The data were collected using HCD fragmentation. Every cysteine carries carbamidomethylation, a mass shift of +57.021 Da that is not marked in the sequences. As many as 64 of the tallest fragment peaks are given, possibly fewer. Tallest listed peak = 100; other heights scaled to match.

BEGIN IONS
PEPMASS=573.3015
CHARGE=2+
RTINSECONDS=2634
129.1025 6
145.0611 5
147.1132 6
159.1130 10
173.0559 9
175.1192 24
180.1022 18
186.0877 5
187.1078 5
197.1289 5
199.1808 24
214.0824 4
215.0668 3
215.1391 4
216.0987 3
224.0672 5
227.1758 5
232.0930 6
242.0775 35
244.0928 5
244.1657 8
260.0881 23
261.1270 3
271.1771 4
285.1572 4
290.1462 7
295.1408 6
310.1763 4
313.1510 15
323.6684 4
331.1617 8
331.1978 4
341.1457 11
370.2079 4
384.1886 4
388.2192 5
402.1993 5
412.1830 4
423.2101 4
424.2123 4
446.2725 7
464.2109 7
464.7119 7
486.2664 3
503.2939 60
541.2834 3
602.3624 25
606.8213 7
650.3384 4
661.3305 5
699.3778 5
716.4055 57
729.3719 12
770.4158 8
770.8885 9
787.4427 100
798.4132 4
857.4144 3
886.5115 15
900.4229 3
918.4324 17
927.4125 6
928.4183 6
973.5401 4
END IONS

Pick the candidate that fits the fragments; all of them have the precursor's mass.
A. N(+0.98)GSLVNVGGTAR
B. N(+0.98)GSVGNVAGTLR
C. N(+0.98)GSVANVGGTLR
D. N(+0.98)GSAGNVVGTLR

C
Counting the matched b and y ions gives 5 for A, 7 for B, 10 for C and 6 for D.

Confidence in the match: near certain
Ions assigned:
ion	m/z
y8	787.4427
y5	503.2939
y7	716.4055
b3-H2O	242.0775
y6	602.3624
y1	175.1192
b3	260.0881
y9	886.5115
b4-H2O	341.1457
internal SV-CO	159.1130
b2	173.0559
y8-NH3	770.4158
y4	446.2725
a3	232.0930
y7-NH3	699.3778
a2	145.0611
internal TL-H2O	197.1289
internal SV	187.1078
internal AN	186.0877
internal TL	215.1391
y2-NH3	271.1771
y10	973.5401
b5-H2O	412.1830
internal VAN	285.1572
y5-NH3	486.2664
internal GGT	216.0987